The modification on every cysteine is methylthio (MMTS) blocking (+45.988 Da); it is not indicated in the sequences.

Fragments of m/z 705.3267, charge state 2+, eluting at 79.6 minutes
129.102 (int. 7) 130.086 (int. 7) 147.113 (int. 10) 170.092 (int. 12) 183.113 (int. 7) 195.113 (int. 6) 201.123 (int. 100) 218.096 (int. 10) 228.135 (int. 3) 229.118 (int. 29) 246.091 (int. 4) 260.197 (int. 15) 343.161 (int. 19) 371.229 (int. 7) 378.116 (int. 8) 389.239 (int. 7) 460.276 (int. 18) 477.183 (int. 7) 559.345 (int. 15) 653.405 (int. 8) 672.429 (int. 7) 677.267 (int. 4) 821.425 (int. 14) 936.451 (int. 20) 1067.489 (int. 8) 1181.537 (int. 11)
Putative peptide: DLNMDCIVAEIK (0.99)
Formula: C58H100N14O20S3; Calculated monoisotopic mass: 1408.6400 Da; Backbone bonds with an ion: 10 of 11; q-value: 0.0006; From protein: Keratin, type II cuticular Hb3 (KRT83, P78385); Species: Homo sapiens; Measured neutral mass: 1408.639 Da; Order not fixed by the main ion series: D1-L2
Peak annotations: 147.113: y1 | 260.197: y2 | 389.239: y3 | 460.276: y4 | 559.345: y5 | 672.429: y6 | 821.425: y7 | 936.451: y8 | 1067.489: y9 | 1181.537: y10 | 229.118: b2 | 343.161: b3 | 129.102: y1-H2O | 130.086: y1-NH3 | 371.229: y3-H2O | 201.123: a2 | 218.096: internal NM-CO | 228.135: internal LN | 246.091: internal NM | 378.116: internal DCI | 477.183: internal DCIV

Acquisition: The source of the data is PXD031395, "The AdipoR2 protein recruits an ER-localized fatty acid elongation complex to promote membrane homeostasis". The study covers Caenorhabditis elegans and Homo sapiens. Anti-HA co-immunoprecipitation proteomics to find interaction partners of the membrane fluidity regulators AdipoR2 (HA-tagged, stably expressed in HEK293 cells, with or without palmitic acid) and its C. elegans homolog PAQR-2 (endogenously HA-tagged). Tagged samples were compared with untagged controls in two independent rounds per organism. Conditions of this sample: material: whole worms; extract: anti-HA immunoprecipitate; method: Q Exactive HF, HCD. Digestion: trypsin. Method used for fragmentation: HCD.